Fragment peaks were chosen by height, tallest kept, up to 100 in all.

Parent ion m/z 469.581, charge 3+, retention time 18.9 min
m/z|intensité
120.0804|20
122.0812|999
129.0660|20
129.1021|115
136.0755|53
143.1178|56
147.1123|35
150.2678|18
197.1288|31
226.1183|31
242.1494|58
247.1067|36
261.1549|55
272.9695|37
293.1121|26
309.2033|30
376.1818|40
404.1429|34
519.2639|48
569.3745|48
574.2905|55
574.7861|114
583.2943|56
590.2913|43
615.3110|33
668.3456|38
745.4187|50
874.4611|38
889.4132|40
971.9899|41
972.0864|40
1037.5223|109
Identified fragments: {"147.1123": "y1", "261.1549": "y2", "376.1818": "y3", "745.4187": "y6", "874.4611": "y7", "1037.5223": "y8", "519.2639": "y8^2", "583.2943": "y9^2", "668.3456": "y11^2", "129.0660": "b2", "242.1494": "b3", "129.1021": "y1-H2O", "615.3110": "y5-NH3", "574.2905": "y9-H2O^2", "574.7861": "y9-NH3^2", "136.0755": "imm(Y)"}
Best candidate: AGLQYELQKDNK (confidence 99%)
Elemental formula: C61H99N17O21
Monoisotopic mass: 1405.7201 Da
Matched intensity: 37%
Bond coverage: 9 of 11
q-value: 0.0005
Taxon: Spironucleus salmonicida

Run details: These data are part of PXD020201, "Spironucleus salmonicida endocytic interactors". The sample analysed here came from Spironucleus salmonicida. Recorded for this sample: extract: native anti-HA co-immunoprecipitation eluate. Proteins were proteolysed with trypsin. Acquired on Orbitrap Fusion Lumos.